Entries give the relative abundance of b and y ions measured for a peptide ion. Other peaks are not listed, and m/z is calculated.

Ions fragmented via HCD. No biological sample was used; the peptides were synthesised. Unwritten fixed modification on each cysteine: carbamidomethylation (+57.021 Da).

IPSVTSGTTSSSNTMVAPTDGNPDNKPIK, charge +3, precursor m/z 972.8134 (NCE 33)
147.11  17 [y1]
211.14  11 [b2]
357.25  18 [y3]
599.39  14 [y5]
648.33  45 [y12²⁺]
811.47  25 [y7]
982.53  17 [y9]
1097.56  10 [y10]
1295.66  100 [y12]
1320.63  13 [b14]
1366.70  47 [y13]
1465.76  9 [y14]

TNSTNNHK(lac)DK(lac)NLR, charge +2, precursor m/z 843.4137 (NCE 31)
175.12  100 [y1]
216.10  38 [b2]
288.20  15 [y2]
303.13  15 [b3]
402.25  31 [y3]
404.18  6 [b4]
518.22  11 [b5]
527.79  5 [y7²⁺]
584.81  3 [y8²⁺]
602.36  45 [y4]
632.26  2 [b6]
641.83  2 [y9²⁺]
692.35  16 [y10²⁺]
717.39  10 [y5]
735.87  39 [y11²⁺]
769.32  32 [b7]
792.89  4 [y12²⁺]
917.51  60 [y6]
969.44  10 [b8]
1054.56  19 [y7]
1084.47  17 [b9]
1168.61  13 [y8]
1282.65  11 [y9]
1284.58  5 [b10]
1383.70  2 [y10]
1470.73  8 [y11]
1511.71  5 [b12]

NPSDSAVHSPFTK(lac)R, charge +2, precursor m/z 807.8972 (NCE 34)
175.12  30 [y1]
212.10  21 [b2]
299.14  2 [b3]
375.24  4 [y2]
414.16  9 [b4]
472.75  10 [y7²⁺]
476.28  5 [y3]
501.19  4 [b5]
522.29  2 [y8²⁺]
572.23  14 [b6]
601.32  7 [y10²⁺]
623.35  3 [y4]
658.83  2 [y11²⁺]
671.30  9 [b7]
702.35  5 [y12²⁺]
720.40  60 [y5]
720.84  2 [b13²⁺]
750.88  21 [y13²⁺]
807.44  74 [y6]
895.39  6 [b9]
944.49  100 [y7]
1043.56  33 [y8]
1114.60  16 [y9]
1201.63  25 [y10]
1316.66  22 [y11]
1403.69  14 [y12]
1440.68  2 [b13]

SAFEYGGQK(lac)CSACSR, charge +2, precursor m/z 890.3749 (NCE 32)
159.08  49 [b2]
175.12  86 [y1]
262.15  61 [y2]
306.14  100 [b3]
435.19  76 [b4]
493.22  18 [y4]
563.24  5 [y9²⁺]
580.25  2 [y5]
591.75  2 [y10²⁺]
598.25  28 [b5]
655.27  7 [b6]
673.28  3 [y11²⁺]
712.29  1 [b7]
811.34  12 [y13²⁺]
840.35  11 [b8]
940.40  3 [y7]
1040.47  6 [b9]
1182.50  33 [y10]

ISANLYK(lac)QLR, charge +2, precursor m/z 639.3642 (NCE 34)
175.12  23 [y1]
201.12  3 [b2]
272.16  5 [b3]
288.20  4 [y2]
386.20  51 [b4]
499.29  18 [b5]
779.44  65 [y5]
892.53  100 [y6]

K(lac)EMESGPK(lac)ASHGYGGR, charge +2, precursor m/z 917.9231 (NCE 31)
175.12  20 [y1]
232.14  13 [y2]
289.16  30 [y3]
330.17  100 [b2]
452.23  16 [y4]
461.21  55 [b3]
509.25  71 [y5]
551.28  13 [y10²⁺]
579.79  7 [y11²⁺]
590.25  23 [b4]
623.30  25 [y12²⁺]
646.31  40 [y6]
677.28  6 [b5]
687.82  3 [y13²⁺]
733.34  57 [y7]
753.34  30 [y14²⁺]
804.37  43 [y8]
817.86  3 [y15²⁺]
831.36  2 [b7]
1004.49  6 [y9]
1031.47  6 [b8]
1101.54  29 [y10]
1158.57  48 [y11]
1245.60  54 [y12]
1326.60  4 [b11]
1374.64  23 [y13]
1383.62  4 [b12]
1505.68  30 [y14]
1546.68  2 [b13]
1603.71  1 [b14]
1634.72  1 [y15]
1660.73  2 [b15]

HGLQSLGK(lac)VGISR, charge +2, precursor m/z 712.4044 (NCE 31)
175.12  100 [y1]
195.09  97 [b2]
308.17  36 [b3]
375.24  16 [y3]
432.26  5 [y4]
436.23  41 [b4]
523.26  5 [b5]
525.29  20 [b10²⁺]
531.32  8 [y5]
615.36  2 [y11²⁺]
636.35  7 [b6]
788.46  34 [y7]
893.48  4 [b8]
901.55  23 [y8]
988.58  28 [y9]
1049.57  7 [b10]
1116.64  49 [y10]
1229.72  20 [y11]
1286.74  74 [y12]

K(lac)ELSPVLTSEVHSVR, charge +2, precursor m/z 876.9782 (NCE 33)
175.12  29 [y1]
274.19  2 [y2]
330.17  47 [b2]
361.22  5 [y3]
443.25  30 [b3]
498.28  5 [y4]
530.28  11 [b4]
597.35  7 [y5]
612.34  19 [y11²⁺]
655.86  4 [y12²⁺]
726.39  6 [y6]
813.42  23 [y7]
914.47  33 [y8]
1027.55  27 [y9]
1027.57  27 [b9]
1126.62  6 [y10]
1223.67  100 [y11]
1310.71  37 [y12]
1423.79  23 [y13]
1552.83  5 [y14]

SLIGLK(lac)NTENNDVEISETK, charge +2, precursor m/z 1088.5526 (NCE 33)
147.11  22 [y1]
201.12  63 [b2]
248.16  41 [y2]
314.21  25 [b3]
371.23  75 [b4]
377.20  11 [y3]
464.24  100 [y4]
484.31  14 [b5]
577.32  43 [y5]
706.36  51 [y6]
805.43  26 [y7]
920.46  13 [y8]
1034.50  18 [y9]
1148.54  23 [y10]
1277.59  15 [y11]
1378.63  31 [y12]
1492.68  48 [y13]
1692.79  15 [y14]

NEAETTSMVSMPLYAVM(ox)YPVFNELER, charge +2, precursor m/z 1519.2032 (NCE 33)
175.12  39 [y1]
244.09  42 [b2]
315.13  38 [b3]
417.25  11 [y3]
444.17  18 [b4]
660.33  18 [y5]
733.30  21 [b7]
807.40  13 [y6]
864.34  21 [b8]
1003.52  100 [y8]
1166.58  44 [y9]
1313.62  30 [y10]
1412.69  25 [y11]
1483.72  20 [y12]
1646.79  14 [y13]
1856.93  39 [y15]

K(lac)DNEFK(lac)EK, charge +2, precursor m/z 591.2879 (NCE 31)
147.11  100 [y1]
276.16  31 [y2]
430.19  6 [b3]
476.27  33 [y3]
559.24  23 [b4]
623.34  10 [y4]
706.30  10 [b5]
752.38  13 [y5]
866.43  37 [y6]
906.42  16 [b6]
981.45  23 [y7]

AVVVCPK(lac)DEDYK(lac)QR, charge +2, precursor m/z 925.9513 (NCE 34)
171.11  46 [b2]
175.12  11 [y1]
270.18  72 [b3]
303.18  7 [y2]
369.25  12 [b4]
503.29  7 [y3]
661.81  31 [y9²⁺]
666.36  30 [y4]
781.38  11 [y5]
910.43  20 [y6]
1025.45  23 [y7]
1225.57  12 [y8]
1322.62  100 [y9]

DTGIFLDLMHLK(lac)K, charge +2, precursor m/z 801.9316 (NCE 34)
147.11  12 [y1]
217.08  18 [b2]
274.10  61 [b3]
347.23  31 [y2]
387.19  25 [b4]
460.31  22 [y3]
478.77  5 [y7²⁺]
534.26  13 [b5]
535.31  7 [y8²⁺]
597.37  48 [y4]
608.84  15 [y9²⁺]
665.38  2 [y10²⁺]
693.89  2 [y11²⁺]
728.41  24 [y5]
762.37  3 [b7]
841.50  30 [y6]
875.45  3 [b8]
956.52  69 [y7]
1006.49  2 [b9]
1069.61  58 [y8]
1143.55  3 [b10]
1216.68  100 [y9]
1256.63  5 [b11]
1329.76  4 [y10]
1386.78  9 [y11]
1456.75  3 [b12]